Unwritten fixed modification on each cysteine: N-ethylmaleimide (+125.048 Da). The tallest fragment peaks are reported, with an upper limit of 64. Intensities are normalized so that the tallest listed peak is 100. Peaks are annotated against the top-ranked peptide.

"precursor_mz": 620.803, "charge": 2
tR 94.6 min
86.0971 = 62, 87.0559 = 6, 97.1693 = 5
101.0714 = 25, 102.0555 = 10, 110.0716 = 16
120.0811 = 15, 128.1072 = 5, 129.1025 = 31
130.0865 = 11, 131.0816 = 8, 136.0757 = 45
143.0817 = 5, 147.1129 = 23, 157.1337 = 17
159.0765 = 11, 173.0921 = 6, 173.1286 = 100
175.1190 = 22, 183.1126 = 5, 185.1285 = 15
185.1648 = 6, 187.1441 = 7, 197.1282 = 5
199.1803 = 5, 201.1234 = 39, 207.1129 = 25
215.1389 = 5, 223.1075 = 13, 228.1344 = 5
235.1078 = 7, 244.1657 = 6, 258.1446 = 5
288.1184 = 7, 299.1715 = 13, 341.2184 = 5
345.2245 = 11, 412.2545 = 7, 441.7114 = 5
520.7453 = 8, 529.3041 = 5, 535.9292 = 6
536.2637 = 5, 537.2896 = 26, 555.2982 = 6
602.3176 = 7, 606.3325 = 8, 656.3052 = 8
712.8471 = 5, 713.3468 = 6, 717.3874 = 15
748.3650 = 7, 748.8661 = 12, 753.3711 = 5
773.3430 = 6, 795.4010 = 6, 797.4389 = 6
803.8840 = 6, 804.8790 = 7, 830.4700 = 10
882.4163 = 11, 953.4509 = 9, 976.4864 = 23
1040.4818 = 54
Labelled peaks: 175.12 is y1+ +R; 345.22 is y3+ +GI; 606.33 is y5+ +NF; 753.37 is y6+ +M[Oxidation]; 882.42 is y7+ +E; 441.71 is y7++; 953.45 is y8+ +A; 1040.48 is y9+ +S; 520.75 is y9++; 201.12 is b2+ +TV; 976.49 is y9-CH4SO+; 183.11 is b2-H2O+; 173.13 is a2+; 258.14 is internal VSA; 288.12 is internal SAE; 86.10 is imm. L/I; 87.06 is imm. N; 102.06 is imm. E; 120.08 is imm. F
Peptide call: TVSAEM[Oxidation]NFGIR (confidence 99%)
PTMs: oxidation on M6
Formula: C52H85N15O18S
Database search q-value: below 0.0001
Protein: DNA repair protein Rev1 (Rev1, Q9W0P2)
Precursor neutral mass: 1239.591 Da
Probable co-eluting peptide: AINLIVEEGRK/2 at m/z 621.36, with 147.11 is y1+; 185.13 is b2+; 299.17 is b3+; 412.25 is b4+; 717.39 is y6+; 830.47 is y7+

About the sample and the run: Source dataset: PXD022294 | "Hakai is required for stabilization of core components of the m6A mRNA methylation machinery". Origin (species): Drosophila melanogaster. Conditions of this sample: strain: S2R+; material: cells; genotype: control knockdown (lacZ dsRNA). Enzymatic digestion was performed using trypsin. Recorded with HCD fragmentation (instrument: Q Exactive Plus).